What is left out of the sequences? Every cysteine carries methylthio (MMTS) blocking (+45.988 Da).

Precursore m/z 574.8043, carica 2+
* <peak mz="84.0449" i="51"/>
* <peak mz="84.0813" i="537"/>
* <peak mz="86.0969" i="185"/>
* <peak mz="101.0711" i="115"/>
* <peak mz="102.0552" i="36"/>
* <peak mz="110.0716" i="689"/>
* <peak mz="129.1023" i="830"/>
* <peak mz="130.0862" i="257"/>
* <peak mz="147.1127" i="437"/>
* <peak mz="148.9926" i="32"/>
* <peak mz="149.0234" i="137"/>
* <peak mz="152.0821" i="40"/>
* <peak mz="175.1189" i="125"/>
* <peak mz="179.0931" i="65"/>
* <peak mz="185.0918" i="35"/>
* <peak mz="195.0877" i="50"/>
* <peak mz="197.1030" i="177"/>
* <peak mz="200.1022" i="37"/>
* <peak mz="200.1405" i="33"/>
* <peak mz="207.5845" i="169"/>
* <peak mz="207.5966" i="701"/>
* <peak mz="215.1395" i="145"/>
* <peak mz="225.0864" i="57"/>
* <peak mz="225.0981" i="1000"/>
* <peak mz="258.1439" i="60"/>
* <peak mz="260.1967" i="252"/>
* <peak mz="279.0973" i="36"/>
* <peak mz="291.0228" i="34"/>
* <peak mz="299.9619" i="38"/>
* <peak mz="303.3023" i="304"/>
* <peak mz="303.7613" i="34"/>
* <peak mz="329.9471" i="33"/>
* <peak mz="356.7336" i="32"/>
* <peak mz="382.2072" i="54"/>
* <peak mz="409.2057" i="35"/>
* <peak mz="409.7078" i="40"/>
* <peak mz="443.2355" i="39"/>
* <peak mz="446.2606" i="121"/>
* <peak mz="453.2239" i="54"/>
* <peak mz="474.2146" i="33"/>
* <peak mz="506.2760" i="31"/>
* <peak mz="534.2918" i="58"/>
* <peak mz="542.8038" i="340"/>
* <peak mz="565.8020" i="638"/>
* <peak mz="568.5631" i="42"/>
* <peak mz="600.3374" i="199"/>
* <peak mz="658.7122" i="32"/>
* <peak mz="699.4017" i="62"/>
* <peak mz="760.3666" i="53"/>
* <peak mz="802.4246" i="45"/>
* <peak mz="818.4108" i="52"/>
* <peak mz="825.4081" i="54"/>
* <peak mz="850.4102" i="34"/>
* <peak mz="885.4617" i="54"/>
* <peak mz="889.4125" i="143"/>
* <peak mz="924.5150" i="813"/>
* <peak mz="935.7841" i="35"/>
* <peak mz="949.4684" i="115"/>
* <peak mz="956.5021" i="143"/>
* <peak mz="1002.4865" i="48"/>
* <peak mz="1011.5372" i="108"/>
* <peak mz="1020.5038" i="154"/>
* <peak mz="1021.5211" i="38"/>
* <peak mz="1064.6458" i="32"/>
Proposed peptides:
1. KAM(ox)ENIGELK 0.99
Modifications: oxidation on M3
Formula: C48H85N13O17S
Precursor error: +2.9 ppm
Explained intensity: 43%
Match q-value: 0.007
Organism: Mus musculus
Peak labels: 129.1023 [y1-H2O]; 565.8020 [parent-H2O 2+]; 84.0813 [immonium K-NH3]; 147.1127 [y1]; 542.8038 [parent-CH4SO 2+]; 130.0862 [y1-NH3]; 260.1967 [y2]; 86.0969 [immonium L/I]; 1020.5038 [y9]; 956.5021 [y9-CH4SO]; 889.4125 [b8]; 446.2606 [y4]; 949.4684 [y8]; 885.4617 [y8-CH4SO]; 825.4081 [b8-CH4SO]; 760.3666 [b7]; 84.0449 [immonium E-H2O]; 1002.4865 [b9]; 802.4246 [y7]; 102.0552 [immonium E]; 200.1405 [b2]

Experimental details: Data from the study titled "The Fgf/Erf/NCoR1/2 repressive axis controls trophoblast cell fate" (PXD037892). Origin (species): Mus musculus. Recorded for this sample: strain: TSGFP trophoblast stem cell line; material: trophoblast stem cells; genotype: Tbl1x-3xFlag overexpression; treatment: PD0325901; dose: 3 µM; extract: anti-FLAG co-immunoprecipitation of nuclear extract, on-bead digest; method: Q Exactive HF. Protease used: trypsin. Fragmentation was carried out by HCD.